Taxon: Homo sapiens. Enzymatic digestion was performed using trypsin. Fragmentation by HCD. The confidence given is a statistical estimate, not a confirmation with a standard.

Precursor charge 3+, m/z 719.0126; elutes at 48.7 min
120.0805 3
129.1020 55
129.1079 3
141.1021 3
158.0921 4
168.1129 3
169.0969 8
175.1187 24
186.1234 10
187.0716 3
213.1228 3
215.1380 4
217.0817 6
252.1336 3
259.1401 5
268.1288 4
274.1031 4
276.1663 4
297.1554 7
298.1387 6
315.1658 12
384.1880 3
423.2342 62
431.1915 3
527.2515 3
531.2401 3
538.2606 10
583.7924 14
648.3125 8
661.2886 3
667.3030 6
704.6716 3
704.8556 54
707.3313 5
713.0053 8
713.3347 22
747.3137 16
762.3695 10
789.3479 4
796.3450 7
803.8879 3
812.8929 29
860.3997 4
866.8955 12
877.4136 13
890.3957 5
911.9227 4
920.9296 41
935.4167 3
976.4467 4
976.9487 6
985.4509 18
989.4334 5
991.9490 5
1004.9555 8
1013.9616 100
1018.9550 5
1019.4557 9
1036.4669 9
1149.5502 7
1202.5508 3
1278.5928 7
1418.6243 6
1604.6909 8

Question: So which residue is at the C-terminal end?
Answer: Arginine, written R.

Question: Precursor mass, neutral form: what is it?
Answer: 2154.016 Da. Working: subtract the proton mass 1.00728 from the m/z, then multiply by 3.

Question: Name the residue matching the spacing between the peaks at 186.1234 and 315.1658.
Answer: A residue mass of 129.0426, that of glutamate (E), matches the observed gap of 129.0424.

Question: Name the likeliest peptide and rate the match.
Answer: KGESQ[Deamidated]TDIEITREEDFTR, 0.99

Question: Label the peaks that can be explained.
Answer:
  1013.9616 y17 2+
  423.2342 y3
  704.8556 y11 2+
  920.9296 y15 2+
  812.8929 y13 2+
  175.1187 y1
  713.3347 prec-NH3 3+
  985.4509 y16 2+
  747.3137 b7
  583.7924 y9 2+
  877.4136 y14 2+
  866.8955 b15 2+
  315.1658 b3
  762.3695 y12 2+
  538.2606 y4
  186.1234 b2
  1036.4669 y8-NH3
  169.0969 b2-NH3
  1004.9555 y17-H2O 2+
  713.0053 prec-H2O 3+
  648.3125 y10 2+
  1278.5928 y10-NH3
  796.3450 y6
  1149.5502 y9-NH3
  297.1554 b3-H2O
  976.9487 y16-H2O 2+ M+1
  667.3030 y5
  298.1387 b3-NH3
  217.0817 internal-ES
  989.4334 b9
  259.1401 y2-NH3
  158.0921 y1-NH3
  911.9227 y15-H2O 2+
  276.1663 y2
  976.4467 y16-H2O 2+
  860.3997 b8
  274.1031 internal-GES
  215.1380 internal-IT
  384.1880 b4-H2O
  120.0805 immonium F
  527.2515 y8 2+
  168.1129 b2-H2O
  187.0716 internal-GE
  935.4167 y7-NH3
  531.2401 b5
  803.8879 y13-H2O 2+

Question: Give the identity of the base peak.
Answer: The peak at m/z 1013.9616 belongs to y17 2+, i.e. the last 17 residues (GESQTDIEITREEDFTR), charge 2+.

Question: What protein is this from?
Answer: T-complex protein 1 subunit gamma (CCT3, P49368), residues 249 to 266.